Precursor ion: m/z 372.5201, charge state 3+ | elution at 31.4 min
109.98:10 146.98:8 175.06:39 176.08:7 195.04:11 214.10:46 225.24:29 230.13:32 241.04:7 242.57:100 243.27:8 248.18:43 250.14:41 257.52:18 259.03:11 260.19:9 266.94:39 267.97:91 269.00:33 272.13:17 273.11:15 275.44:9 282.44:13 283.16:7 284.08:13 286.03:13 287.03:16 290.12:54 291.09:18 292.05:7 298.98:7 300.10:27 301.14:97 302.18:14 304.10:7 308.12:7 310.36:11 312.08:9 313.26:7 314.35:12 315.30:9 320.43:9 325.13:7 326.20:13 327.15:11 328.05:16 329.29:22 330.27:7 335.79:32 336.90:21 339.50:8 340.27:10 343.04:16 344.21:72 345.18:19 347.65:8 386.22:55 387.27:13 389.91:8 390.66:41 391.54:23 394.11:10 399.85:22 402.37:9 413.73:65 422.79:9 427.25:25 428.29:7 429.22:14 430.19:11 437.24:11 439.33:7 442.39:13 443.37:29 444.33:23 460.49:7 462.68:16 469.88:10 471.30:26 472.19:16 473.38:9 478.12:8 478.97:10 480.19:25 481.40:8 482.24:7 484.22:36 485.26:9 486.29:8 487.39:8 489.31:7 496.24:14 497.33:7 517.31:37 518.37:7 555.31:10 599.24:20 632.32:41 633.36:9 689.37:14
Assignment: (tmt)-VGMDGHDR (prob. 99%)
Modified residues: a TMT 6/10/11-plex tag on the N-terminus
Chemical formula: C42[13C]4H75N14[15N]O15S
Protein match: B12-binding domain-containing protein (PECAL_5P24850, A0A8J2SUS7)
Position in protein: 602-609
Precursor neutral mass: 1114.538 Da
Explained peaks: [(109.98, "immonium H"), (175.06, "y1"), (214.10, "y3(2+)"), (242.57, "y4(2+)"), (272.13, "y2-H2O"), (290.12, "y2"), (300.10, "y5(2+)"), (301.14, "a1"), (329.29, "b1"), (386.22, "b2"), (387.27, "b2 iso1"), (394.11, "y7(2+)"), (413.73, "b6(2+)"), (427.25, "y3"), (428.29, "y3 iso1"), (471.30, "b7(2+)"), (484.22, "y4"), (485.26, "y4 iso1"), (489.31, "a3"), (517.31, "b3"), (518.37, "b3 iso1"), (599.24, "y5"), (632.32, "b4"), (633.36, "b4 iso1"), (689.37, "b5")]

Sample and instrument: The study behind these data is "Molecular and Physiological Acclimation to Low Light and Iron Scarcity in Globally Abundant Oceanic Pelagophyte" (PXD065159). Organism(s): Pelagomonas calceolata. The proteins underwent trypsin digestion. Fragmentation by CID; spectra measured on LTQ Orbitrap Velos. Fragment m/z values are accurate only to about 0.5.